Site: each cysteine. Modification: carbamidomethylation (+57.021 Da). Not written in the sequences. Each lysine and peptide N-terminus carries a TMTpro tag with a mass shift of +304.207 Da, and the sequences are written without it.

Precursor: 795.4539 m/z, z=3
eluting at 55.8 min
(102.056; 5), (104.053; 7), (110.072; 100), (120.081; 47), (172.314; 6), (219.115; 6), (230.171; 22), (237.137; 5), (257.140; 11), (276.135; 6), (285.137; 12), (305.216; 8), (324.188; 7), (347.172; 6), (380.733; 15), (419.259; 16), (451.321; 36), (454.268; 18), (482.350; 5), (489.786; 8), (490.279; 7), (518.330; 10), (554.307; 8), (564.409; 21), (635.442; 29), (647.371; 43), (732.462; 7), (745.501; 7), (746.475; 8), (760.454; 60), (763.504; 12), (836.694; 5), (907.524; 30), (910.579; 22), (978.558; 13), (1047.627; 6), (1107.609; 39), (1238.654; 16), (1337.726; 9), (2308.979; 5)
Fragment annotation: y1 = 451.321, y2 = 564.409, y3 = 635.442, y4 = 763.504, y5 = 910.579, y6 = 1047.627, b1 = 419.259, b2 = 518.330, b3 = 647.371, b4 = 760.454, b5 = 907.524, b6 = 978.558, b7 = 1107.609, b8 = 1238.654, b9 = 1337.726, y4-NH3 = 746.475, a4 = 732.462, int(FA) = 219.115, int(VH) = 237.137, int(HF-CO) = 257.140, int(FQ) = 276.135, int(HF) = 285.137, int(FQA) = 347.172, imm E = 102.056, imm M = 104.053, imm H = 110.072, imm F = 120.081, tag ion = 305.216
Possible peptides: {"NVELFAEMVHFQALK": 0.99}
Calculated mass: 2383.3219 Da | Precursor error: +7.5 ppm | Backbone bonds with an ion: 14 of 14 | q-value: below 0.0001 | Taxon: Mus musculus | Precursor neutral mass: 2383.340 Da | Order not fixed by the main ion series: none

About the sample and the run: The biological material was derived from Mus musculus. Recorded for this sample: material: medial prefrontal cortex. The peptides come from proteins digested with trypsin. Acquired on Orbitrap Fusion Lumos.